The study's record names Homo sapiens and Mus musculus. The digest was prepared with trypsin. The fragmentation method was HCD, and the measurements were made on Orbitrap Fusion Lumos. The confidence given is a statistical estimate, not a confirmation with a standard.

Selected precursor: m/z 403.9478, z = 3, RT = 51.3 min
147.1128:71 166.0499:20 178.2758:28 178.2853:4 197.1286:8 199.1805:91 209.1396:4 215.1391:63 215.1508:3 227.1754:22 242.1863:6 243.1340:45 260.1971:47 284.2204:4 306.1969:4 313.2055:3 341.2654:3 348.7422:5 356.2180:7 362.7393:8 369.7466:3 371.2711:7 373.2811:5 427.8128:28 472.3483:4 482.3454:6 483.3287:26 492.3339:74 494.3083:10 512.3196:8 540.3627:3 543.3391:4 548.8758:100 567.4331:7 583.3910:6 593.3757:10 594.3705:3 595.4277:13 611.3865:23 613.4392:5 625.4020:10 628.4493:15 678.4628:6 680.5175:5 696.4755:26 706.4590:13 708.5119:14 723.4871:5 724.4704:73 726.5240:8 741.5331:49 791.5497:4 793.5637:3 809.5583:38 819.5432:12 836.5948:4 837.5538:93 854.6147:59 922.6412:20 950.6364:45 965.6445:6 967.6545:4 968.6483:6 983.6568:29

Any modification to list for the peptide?
Negative.

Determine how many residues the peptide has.
10 amino acid residues.

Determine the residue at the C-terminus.
Lysine, i.e. K.

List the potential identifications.
ILEIIRVILK (prob. 99%)

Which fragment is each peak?
147.11 [y1], 199.18 [a2], 215.14 [internal-LE-CO], 227.18 [b2], 242.19 [y2-H2O], 243.13 [internal-LE], 260.20 [y2], 356.22 [b3], 369.75 [b6++], 371.27 [y6++], 373.28 [y3], 427.81 [y7++], 472.35 [y4], 482.35 [internal-IIRV], 483.33 [y8-H2O++], 492.33 [y8++], 512.32 [internal-EIIR], 540.36 [y9-NH3++], 548.88 [y9++], 628.45 [y5], 741.53 [y6], 809.56 [a7], 819.54 [b7-H2O], 837.55 [b7], 854.61 [y7], 922.64 [a8], 950.64 [b8], 965.64 [y8-H2O], 983.66 [y8]